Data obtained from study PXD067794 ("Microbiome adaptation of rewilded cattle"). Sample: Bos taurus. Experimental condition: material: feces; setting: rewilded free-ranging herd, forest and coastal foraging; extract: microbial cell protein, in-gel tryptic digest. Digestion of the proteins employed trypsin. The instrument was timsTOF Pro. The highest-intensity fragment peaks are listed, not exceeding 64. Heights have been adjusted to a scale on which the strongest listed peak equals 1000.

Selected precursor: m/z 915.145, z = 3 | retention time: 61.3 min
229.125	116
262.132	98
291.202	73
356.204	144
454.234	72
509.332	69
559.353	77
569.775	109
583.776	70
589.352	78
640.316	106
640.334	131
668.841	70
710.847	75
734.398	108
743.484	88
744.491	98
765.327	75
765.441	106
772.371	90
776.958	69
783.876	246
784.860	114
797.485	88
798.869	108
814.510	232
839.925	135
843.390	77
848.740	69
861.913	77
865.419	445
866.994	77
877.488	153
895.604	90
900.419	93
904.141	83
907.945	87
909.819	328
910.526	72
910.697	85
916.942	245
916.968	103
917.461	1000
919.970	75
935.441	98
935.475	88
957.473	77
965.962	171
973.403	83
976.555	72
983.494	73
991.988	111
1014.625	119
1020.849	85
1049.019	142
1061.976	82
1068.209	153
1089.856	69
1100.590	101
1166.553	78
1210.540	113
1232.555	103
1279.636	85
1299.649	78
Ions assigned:
ion	m/z
y4	559.353
y6 +IA	743.484
y7 +A	814.510
y9 +VT	1014.625
y10^2 +Y	589.352
b10	1166.553
b10^2	583.776
b11 +L	1279.636
b11^2	640.316
b12^2 +G	668.841
b14^2 +TE	783.876
b15^2 +Y	865.419
y7-NH3	797.485
b13-NH3^2	710.847
b18-H2O^2	991.988
b19-NH3^2	1049.019
Peptide call: LGGRPTYEEYLGTEYVTAIANLK[Carbamidomethyl]K
Reliability: 35%